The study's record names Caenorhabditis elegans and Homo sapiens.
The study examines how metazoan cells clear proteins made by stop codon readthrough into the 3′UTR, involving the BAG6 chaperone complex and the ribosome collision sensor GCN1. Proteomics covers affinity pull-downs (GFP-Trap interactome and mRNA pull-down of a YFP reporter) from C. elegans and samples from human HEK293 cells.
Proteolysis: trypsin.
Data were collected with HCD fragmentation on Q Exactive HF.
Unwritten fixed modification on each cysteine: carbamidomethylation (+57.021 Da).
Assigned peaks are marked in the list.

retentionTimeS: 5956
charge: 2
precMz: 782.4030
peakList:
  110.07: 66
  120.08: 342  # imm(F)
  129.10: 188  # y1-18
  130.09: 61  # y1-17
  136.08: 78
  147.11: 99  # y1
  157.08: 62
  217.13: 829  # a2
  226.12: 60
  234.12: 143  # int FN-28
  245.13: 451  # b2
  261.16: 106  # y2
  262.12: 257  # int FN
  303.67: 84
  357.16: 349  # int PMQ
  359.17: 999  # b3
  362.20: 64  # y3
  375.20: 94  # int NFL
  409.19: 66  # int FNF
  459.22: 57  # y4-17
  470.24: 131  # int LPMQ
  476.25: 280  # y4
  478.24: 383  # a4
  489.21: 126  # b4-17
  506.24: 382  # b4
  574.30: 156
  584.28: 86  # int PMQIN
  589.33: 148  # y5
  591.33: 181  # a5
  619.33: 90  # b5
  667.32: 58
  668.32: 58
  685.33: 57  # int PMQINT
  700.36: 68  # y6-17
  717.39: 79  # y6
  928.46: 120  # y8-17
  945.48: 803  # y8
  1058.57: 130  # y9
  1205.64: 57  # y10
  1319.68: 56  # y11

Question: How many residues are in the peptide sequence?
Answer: A total of 13 residues.

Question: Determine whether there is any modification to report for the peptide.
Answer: No, nothing to report.

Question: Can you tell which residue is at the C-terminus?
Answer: Residue: lysine (K).

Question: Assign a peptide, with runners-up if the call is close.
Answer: PFNFLPMQINTNK
Probability correct: 0.99

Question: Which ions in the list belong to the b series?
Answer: b2, b3, b4 and b5.

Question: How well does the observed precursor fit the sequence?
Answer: The calculated m/z comes out at 782.4030, for an error of -0.1 ppm.

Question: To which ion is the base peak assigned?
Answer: The peak at m/z 359.17 comes from b3, that is, the first 3 residues (PFN), charge 1+.